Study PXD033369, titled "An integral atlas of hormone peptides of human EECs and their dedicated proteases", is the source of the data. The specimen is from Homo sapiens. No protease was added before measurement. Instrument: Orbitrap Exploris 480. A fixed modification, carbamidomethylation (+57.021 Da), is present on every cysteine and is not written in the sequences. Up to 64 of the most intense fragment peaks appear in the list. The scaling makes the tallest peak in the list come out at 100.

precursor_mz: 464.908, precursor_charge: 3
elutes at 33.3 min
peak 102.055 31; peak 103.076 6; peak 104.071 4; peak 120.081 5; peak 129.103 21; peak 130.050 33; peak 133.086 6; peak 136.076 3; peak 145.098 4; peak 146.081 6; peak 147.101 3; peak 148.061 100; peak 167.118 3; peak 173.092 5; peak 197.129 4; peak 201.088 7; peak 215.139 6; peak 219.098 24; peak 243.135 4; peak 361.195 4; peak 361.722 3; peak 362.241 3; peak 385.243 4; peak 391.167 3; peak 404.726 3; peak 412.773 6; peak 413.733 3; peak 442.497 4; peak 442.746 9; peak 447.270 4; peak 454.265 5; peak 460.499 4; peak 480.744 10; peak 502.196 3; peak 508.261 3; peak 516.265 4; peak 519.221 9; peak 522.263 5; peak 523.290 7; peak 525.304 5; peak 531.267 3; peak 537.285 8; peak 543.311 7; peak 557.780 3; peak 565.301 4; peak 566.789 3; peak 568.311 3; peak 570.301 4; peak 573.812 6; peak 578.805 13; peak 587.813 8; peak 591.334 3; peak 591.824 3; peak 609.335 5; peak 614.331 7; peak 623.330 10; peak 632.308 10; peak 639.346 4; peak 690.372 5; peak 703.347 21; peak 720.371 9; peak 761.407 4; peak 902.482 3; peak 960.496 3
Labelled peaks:
148.061,y1
219.098,y2
690.372,y6
761.407,y7
391.167,b3
519.221,b4
632.308,b5
703.347,b6
480.744,b8++
537.285,b9++
587.813,b10++
623.330,b11++
130.050,y1-H2O
201.088,y2-H2O
502.196,b4-NH3
568.311,b5-CH4SO
639.346,b6-CH4SO
578.805,b10-H2O++
614.331,b11-H2O++
145.098,internal-TA-CO
173.092,internal-TA
197.129,internal-LT-H2O
215.139,internal-LT
243.135,internal-EL
102.055,imm. E
ID: KM[Oxidation]DQLAKELTAE
How sure: 0.99
Explained intensity: 64%; Backbone bonds with an ion: 8 of 11; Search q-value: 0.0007; Protein match: Chromogranin-A (CHGA, P10645); Precursor neutral mass: 1391.702 Da